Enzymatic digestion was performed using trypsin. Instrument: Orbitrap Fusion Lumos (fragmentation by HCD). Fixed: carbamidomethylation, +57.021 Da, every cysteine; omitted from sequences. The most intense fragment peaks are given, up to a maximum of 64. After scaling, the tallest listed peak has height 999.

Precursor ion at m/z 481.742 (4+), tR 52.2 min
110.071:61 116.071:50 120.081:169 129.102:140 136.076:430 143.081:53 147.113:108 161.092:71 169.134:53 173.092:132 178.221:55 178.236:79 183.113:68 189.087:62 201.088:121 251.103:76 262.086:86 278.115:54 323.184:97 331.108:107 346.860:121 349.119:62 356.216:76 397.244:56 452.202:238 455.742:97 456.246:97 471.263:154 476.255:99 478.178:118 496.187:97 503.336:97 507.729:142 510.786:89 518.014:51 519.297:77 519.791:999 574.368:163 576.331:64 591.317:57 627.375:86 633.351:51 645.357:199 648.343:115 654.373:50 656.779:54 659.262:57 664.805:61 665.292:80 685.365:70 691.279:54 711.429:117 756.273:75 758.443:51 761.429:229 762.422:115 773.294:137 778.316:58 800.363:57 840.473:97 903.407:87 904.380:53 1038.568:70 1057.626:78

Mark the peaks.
{"110.071": "imm(H)", "120.081": "imm(F)", "129.102": "y1-H2O", "136.076": "imm(Y)", "147.113": "y1", "161.092": "TS-CO internal", "189.087": "TS internal", "262.086": "b2", "278.115": "YN internal", "331.108": "b3-H2O", "346.860": "y9+++", "349.119": "b3", "356.216": "y6++", "471.263": "y8++", "478.178": "b4-H2O", "496.187": "b4", "503.336": "y4", "510.786": "y9-H2O++", "519.791": "y9++", "574.368": "y5", "576.331": "y10++", "633.351": "y11++", "659.262": "b5", "711.429": "y6", "756.273": "b6-NH3", "773.294": "b6", "840.473": "y7", "1038.568": "y9"}

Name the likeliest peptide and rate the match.
CTSFYNLPTEHASLRK (secure)

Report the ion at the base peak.
Peak at m/z 519.791, assigned y9++: the last 9 residues (PTEHASLRK), charge 2+.

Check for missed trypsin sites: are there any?
The missed-cleavage count is 1, with no cut after R15.

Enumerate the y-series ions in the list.
y1, y4, y5, y6, y7, y8, y9, y10 and y11.

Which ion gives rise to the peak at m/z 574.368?
m/z: 574.368 | Ion: y5 | Description: the last 5 residues (ASLRK), charge 1+